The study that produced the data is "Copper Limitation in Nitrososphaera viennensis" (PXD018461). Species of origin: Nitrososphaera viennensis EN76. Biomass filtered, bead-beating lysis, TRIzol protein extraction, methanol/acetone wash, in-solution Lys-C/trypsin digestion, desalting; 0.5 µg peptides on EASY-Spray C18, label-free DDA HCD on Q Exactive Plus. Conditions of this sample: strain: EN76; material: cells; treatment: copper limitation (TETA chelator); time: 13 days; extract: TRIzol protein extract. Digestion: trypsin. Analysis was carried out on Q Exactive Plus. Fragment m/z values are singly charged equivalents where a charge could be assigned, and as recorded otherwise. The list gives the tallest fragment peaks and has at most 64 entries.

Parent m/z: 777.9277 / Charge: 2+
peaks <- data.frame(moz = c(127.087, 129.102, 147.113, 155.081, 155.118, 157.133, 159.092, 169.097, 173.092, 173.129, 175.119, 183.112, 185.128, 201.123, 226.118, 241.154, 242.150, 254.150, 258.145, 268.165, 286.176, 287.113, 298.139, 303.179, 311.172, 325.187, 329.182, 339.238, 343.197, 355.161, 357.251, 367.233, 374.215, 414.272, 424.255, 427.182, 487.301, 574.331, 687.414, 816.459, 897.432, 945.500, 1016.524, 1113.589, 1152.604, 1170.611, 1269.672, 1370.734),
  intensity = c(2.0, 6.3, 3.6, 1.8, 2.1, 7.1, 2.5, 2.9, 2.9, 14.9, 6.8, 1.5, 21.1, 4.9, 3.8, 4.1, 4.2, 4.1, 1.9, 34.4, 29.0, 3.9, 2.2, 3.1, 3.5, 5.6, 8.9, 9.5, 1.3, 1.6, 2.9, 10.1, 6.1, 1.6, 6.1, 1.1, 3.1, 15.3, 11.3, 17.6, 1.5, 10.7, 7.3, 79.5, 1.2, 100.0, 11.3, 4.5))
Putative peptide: IATVGPAEELSLAQR
Conf.: 0.99
Modified residues: none; Elemental formula: C67H115N19O23; Precursor mass error: -0.3 ppm; Bond coverage: 13 of 14; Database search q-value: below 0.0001; Observed mass: 1553.841 Da; Residues whose order the peaks leave open: I1-A2
Interpreted peaks:
m/z 175.119: y1
m/z 303.179: y2
m/z 374.215: y3
m/z 487.301: y4
m/z 574.331: y5
m/z 687.414: y6
m/z 816.459: y7
m/z 945.500: y8
m/z 1016.524: y9
m/z 1113.589: y10
m/z 1170.611: y11
m/z 1269.672: y12
m/z 1370.734: y13
m/z 185.128: b2
m/z 286.176: b3
m/z 1152.604: y11-H2O
m/z 268.165: b3-H2O
m/z 367.233: b4-H2O
m/z 424.255: b5-H2O
m/z 157.133: a2
m/z 127.087: internal GP-CO
m/z 155.081: internal GP
m/z 169.097: internal PA
m/z 173.092: internal AT
m/z 173.129: internal TV-CO
m/z 183.112: internal TV-H2O
m/z 201.123: internal TV
m/z 226.118: internal GPA
m/z 254.150: internal VGP
m/z 258.145: internal TVG
m/z 298.139: internal PAE
m/z 325.187: internal VGPA
m/z 329.182: internal ATVG
m/z 355.161: internal GPAE
m/z 427.182: internal PAEE